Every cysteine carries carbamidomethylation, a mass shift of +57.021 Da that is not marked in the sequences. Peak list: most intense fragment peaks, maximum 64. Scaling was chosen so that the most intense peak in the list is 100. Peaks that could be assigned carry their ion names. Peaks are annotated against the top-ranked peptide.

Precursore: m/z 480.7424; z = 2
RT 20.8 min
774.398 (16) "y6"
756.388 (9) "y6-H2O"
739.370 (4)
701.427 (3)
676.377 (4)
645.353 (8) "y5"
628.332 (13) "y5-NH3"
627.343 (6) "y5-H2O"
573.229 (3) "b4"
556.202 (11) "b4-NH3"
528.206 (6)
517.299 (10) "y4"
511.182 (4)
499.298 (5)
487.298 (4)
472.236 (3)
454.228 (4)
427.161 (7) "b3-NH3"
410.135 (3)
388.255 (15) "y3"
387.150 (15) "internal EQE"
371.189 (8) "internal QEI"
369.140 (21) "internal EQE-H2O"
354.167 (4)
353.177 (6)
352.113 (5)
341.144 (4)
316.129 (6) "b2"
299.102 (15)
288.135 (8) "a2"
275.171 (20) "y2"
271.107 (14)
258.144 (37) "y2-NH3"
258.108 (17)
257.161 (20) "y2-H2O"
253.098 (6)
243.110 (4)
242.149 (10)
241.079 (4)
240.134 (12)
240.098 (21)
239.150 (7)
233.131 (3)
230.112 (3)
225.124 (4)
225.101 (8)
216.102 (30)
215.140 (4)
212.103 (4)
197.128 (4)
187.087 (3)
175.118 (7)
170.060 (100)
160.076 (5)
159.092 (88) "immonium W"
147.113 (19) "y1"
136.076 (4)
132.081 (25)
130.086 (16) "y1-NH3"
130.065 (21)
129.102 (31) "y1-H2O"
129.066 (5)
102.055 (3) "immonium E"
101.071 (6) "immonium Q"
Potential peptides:
#1 WEQEIQK 99%
Mods: none
Chemical formula: C43H65N11O14
Calculated monoisotopic mass: 959.4712 Da
Precursor mass error: -1.0 ppm
Explained intensity: 50%
Cleavages seen: 6 of 6
Measured neutral mass: 959.470 Da
Residues whose order the peaks leave open: none

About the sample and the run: Recorded for this sample: run type: standard. Method used for fragmentation: HCD. Source: synthetic peptides.